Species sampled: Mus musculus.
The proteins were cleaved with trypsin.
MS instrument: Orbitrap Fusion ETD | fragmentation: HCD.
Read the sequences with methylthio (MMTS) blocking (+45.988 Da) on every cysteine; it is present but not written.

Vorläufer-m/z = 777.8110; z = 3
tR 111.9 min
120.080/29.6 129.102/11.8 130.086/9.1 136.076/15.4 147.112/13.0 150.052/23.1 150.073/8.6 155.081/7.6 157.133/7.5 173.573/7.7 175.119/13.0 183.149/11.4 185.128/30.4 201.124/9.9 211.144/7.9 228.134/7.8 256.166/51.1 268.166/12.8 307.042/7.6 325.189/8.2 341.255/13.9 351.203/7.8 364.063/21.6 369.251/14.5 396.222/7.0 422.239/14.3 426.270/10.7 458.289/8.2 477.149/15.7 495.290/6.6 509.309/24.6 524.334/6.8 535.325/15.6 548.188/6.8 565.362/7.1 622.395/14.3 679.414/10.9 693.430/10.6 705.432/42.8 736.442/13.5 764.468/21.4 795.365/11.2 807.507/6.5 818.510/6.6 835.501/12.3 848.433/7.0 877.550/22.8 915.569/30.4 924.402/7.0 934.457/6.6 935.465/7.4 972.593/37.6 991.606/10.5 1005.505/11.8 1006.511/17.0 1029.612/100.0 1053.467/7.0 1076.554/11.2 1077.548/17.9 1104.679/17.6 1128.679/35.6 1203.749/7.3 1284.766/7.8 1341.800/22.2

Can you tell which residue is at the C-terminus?
Lysine, i.e. K.

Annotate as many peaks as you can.
* 147.112 = y1 +K
* 351.203 = y3 +GF
* 422.239 = y4 +A
* 535.325 = y5 +L
* 268.166 = y5^2
* 705.432 = y7 +GL
* 818.510 = y8 +I
* 915.569 = y9 +P
* 458.289 = y9^2
* 972.593 = y10 +G
* 1029.612 = y11 +G
* 1128.679 = y12 +V
* 1284.766 = y14 +GV
* 1341.800 = y15 +G
* 185.128 = b2 +LA
* 256.166 = b3 +A
* 369.251 = b4 +L
* 693.430 = b8
* 764.468 = b9 +A
* 877.550 = b10 +L
* 1104.679 = b13 +IGG
* 1203.749 = b14 +V
* 129.102 = y1-18
* 130.086 = y1-17
* 157.133 = a2
* 341.255 = a4
* 155.081 = internal GP
* 183.149 = internal LP-28
* 211.144 = internal LP
* 228.134 = internal VAG
* 325.189 = internal PVAG
* 396.222 = internal PVAGA
* 509.309 = internal PVAGAL
* 120.080 = immonium F

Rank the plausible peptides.
LAALPVAGALIGGVVGGPIGLLAGFK, 0.99